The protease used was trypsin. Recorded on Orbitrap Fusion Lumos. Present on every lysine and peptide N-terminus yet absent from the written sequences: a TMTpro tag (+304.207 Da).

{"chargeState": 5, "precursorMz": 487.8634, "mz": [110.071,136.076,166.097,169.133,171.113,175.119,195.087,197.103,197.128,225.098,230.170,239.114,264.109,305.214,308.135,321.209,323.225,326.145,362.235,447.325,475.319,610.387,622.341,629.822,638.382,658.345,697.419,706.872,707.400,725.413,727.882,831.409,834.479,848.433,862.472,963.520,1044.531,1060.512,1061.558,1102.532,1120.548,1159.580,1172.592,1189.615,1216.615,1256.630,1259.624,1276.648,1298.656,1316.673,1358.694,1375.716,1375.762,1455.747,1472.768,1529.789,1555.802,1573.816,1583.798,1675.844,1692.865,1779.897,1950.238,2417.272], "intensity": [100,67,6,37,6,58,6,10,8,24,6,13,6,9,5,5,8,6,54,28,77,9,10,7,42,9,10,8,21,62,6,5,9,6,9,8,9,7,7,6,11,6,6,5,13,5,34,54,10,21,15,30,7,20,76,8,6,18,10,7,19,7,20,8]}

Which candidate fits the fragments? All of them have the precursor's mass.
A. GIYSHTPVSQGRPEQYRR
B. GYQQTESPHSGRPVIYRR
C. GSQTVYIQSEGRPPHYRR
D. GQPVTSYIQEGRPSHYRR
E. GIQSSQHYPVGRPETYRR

A (GIYSHTPVSQGRPEQYRR). Ion matches (b and y): 15 for A, 2 for B, 2 for C, 2 for D and 3 for E.

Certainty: 99%
Peak identities:
  110.07 imm. H
  136.08 imm. Y
  169.13 internal-PV-CO
  175.12 y1
  197.10 internal-SH-CO
  197.13 internal-PV
  225.10 internal-SH
  239.11 internal-HT
  305.21 cleaved tag
  308.14 internal-SHT-H2O
  326.15 internal-SHT
  362.24 b1
  447.33 a2
  475.32 b2
  610.39 a3
  622.34 y4
  629.82 y10-H2O^2
  638.38 b3
  697.42 a4
  707.40 b4-H2O
  725.41 b4
  727.88 y12-H2O^2
  831.41 y6-NH3
  834.48 a5
  848.43 y6
  862.47 b5
  963.52 b6
  1044.53 y8-NH3
  1061.56 y8
  1172.59 y9-NH3
  1189.62 y9
  1259.62 y10-NH3
  1276.65 y10
  1358.69 y11-NH3
  1375.72 y11
  1455.75 y12-NH3
  1472.77 y12
  1555.80 y13-H2O
  1573.82 y13
  1692.87 y14-H2O
  1779.90 y15-H2O